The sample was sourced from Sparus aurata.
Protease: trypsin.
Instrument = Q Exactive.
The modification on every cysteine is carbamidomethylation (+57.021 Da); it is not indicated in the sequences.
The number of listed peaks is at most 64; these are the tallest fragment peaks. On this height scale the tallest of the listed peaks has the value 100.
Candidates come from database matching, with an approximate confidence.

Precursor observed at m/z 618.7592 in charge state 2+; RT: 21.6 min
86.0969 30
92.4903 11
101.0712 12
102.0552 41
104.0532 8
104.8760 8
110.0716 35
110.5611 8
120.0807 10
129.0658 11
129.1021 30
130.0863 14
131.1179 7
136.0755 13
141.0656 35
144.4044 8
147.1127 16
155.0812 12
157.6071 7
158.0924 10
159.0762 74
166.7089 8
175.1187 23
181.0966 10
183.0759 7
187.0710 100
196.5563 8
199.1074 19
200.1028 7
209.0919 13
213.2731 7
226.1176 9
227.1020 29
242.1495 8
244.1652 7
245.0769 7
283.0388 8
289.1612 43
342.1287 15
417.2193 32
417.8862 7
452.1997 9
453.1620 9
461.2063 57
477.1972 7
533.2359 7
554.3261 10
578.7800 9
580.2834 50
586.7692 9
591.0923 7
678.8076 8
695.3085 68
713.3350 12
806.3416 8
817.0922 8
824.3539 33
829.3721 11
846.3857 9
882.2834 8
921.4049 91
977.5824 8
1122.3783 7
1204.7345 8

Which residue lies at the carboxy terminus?
Arginine, symbol R.

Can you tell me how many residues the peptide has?
It has 11 residues.

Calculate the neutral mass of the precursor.
Computed: 1235.504 Da. Method: (m/z − 1.00728) × 2.

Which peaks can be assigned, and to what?
187.0710 b2 | 921.4049 y8 | 159.0762 a2 | 695.3085 y6 | 461.2063 y8(2+) | 580.2834 y5 | 289.1612 y3 | 102.0552 immonium E | 824.3539 y7 | 417.2193 y4 | 227.1020 internal EP | 175.1187 y1 | 199.1074 internal EP-28 | 342.1287 internal PED | 209.0919 internal EP-18 | 136.0755 immonium Y | 101.0712 immonium Q | 158.0924 y1-17 | 452.1997 y8-18(2+) | 806.3416 y7-18 | 245.0769 internal ED

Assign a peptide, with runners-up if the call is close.
GEEPEDYQGGR
Est. probability: 0.99

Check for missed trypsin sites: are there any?
Missed sites: 0.

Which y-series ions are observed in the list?
y1, y3, y4, y5, y6, y7 and y8.